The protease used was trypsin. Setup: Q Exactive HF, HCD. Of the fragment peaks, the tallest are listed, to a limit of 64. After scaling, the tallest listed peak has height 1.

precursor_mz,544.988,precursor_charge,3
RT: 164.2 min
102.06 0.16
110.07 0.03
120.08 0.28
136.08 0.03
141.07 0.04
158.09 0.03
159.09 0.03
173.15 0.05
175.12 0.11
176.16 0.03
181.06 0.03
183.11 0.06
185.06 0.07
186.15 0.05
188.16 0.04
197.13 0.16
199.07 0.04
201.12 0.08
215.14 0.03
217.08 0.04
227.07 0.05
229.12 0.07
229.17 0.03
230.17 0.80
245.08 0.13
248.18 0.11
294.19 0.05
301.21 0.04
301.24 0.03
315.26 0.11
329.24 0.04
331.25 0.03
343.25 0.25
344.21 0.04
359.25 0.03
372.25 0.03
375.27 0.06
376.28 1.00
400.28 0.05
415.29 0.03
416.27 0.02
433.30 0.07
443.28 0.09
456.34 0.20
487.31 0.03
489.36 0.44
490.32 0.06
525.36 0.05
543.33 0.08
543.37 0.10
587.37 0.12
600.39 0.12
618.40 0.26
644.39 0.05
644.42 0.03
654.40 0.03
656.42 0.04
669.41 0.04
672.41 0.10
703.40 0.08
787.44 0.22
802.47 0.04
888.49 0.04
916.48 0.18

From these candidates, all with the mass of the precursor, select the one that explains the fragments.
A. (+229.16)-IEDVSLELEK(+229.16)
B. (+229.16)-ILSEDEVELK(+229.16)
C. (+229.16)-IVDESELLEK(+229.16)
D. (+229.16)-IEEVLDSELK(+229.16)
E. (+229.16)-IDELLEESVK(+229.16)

Answer: B
Matching the b and y ions to the spectrum gives 3 for A, 9 for B, 3 for C, 4 for D and 2 for E.

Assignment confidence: confident, 99%
Annotated peaks:
376.28 → y1
489.36 → y2
618.40 → y3
343.25 → b1
456.34 → b2
543.37 → b3
672.41 → b4
787.44 → b5
916.48 → b6
359.25 → y1-NH3
600.39 → y3-H2O
525.36 → b3-H2O
654.40 → b4-H2O
315.26 → a1
644.42 → a4
888.49 → a6
183.11 → internal-LS-H2O
199.07 → internal-SE-H2O
201.12 → internal-LS
217.08 → internal-SE
227.07 → internal-ED-H2O
229.12 → internal-EV
245.08 → internal-ED
102.06 → E immonium
230.17 → tag ion